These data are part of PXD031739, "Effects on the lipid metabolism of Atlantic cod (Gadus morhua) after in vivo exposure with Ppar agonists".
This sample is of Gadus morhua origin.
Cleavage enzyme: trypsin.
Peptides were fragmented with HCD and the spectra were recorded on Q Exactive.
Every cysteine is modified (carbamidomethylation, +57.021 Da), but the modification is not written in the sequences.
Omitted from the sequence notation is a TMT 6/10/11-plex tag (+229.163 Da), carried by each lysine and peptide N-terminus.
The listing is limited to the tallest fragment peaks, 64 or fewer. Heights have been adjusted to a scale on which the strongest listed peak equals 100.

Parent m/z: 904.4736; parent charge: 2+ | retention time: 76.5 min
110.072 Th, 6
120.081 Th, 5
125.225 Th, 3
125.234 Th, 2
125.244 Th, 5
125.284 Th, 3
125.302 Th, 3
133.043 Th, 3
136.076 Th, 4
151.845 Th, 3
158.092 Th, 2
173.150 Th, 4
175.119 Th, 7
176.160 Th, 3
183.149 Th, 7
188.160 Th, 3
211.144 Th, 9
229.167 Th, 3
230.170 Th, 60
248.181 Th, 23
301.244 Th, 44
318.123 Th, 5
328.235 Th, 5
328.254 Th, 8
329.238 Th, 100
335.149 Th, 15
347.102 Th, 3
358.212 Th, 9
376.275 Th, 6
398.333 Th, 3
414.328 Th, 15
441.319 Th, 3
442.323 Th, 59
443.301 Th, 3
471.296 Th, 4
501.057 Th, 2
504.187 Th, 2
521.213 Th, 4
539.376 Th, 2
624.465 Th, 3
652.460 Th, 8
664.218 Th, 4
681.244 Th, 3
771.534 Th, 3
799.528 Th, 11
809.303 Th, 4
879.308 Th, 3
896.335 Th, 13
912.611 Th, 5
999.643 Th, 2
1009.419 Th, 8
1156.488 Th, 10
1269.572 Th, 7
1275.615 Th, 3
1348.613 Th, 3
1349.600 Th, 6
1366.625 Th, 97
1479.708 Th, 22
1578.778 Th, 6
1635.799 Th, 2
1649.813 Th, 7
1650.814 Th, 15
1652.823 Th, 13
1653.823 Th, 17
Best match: VIPLFISQCGECR
Reliability: almost certain
Not ruled out: -
Modified residues: only the fixed ones; Monoisotopic mass: 1806.9324 Da; Mass error: +0.2 ppm; Matched intensity: 79%; Bond coverage: 11 of 12; Species: Gadus morhua; Precursor neutral mass: 1806.933 Da; Order not fixed by the main ion series: G10-E11
Peak assignments:
m/z 175.119: y1
m/z 335.149: y2
m/z 521.213: y4
m/z 681.244: y5
m/z 809.303: y6
m/z 896.335: y7
m/z 1009.419: y8
m/z 1156.488: y9
m/z 1269.572: y10
m/z 1366.625: y11
m/z 1479.708: y12
m/z 329.238: b1
m/z 442.323: b2
m/z 539.376: b3
m/z 652.460: b4
m/z 799.528: b5
m/z 912.611: b6
m/z 999.643: b7
m/z 158.092: y1-NH3
m/z 318.123: y2-NH3
m/z 504.187: y4-NH3
m/z 664.218: y5-NH3
m/z 879.308: y7-NH3
m/z 1348.613: y11-H2O
m/z 1349.600: y11-NH3
m/z 301.244: a1
m/z 414.328: a2
m/z 624.465: a4
m/z 771.534: a5
m/z 183.149: int IP-CO
m/z 211.144: int IP
m/z 347.102: int CGE
m/z 358.212: int PLF
m/z 471.296: int IPLF
m/z 120.081: immonium F
m/z 133.043: immonium C(cam)
m/z 230.170: whole tag